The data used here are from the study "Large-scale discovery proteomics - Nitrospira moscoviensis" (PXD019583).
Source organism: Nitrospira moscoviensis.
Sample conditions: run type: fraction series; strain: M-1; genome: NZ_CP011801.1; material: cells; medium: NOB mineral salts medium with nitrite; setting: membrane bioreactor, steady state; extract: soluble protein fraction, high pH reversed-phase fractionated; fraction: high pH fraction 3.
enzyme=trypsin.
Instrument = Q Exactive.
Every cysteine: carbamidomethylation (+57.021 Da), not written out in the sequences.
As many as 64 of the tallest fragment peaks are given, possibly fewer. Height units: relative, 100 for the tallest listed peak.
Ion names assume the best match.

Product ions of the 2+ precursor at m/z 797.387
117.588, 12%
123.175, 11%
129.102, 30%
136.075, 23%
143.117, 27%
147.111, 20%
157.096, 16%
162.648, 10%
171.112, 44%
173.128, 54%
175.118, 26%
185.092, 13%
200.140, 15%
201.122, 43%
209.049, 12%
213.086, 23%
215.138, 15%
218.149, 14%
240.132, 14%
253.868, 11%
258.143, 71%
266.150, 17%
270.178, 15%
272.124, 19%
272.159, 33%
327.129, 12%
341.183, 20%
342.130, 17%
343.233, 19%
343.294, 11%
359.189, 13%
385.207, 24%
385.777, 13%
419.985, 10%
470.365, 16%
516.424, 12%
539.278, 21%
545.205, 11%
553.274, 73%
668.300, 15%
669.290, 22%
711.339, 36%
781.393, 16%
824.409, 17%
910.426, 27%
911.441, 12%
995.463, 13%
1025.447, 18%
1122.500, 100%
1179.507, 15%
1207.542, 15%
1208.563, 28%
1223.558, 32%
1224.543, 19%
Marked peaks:
mz,ion
136.075,imm. Y
143.117,int(LG-CO)
171.112,int(LG)
173.128,a2
175.118,y1
185.092,int(PD-CO)
201.122,b2
213.086,int(PD)
215.138,int(IT)
240.132,b3-H2O
258.143,b3
272.159,int(GIT)
342.130,int(PDE)
553.274,y5
668.300,y6
781.393,y7
910.426,y8
1025.447,y9
1122.500,y10
1223.558,y11
Putative peptide: SLGITPDEIDGTYGR
Probability correct: 0.99
Modified residues: none
Calculated mass: 1592.7682 Da
Intensity explained: 55%
Backbone bonds with an ion: 10 of 14
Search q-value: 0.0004
Protein: Transcriptional regulator, NifA subfamily, Fis Family (NITMOv2_4005, A0A0K2GHP8)
Position in protein: 379-393
Order not shown by the fragments: S1-L2, G11-G14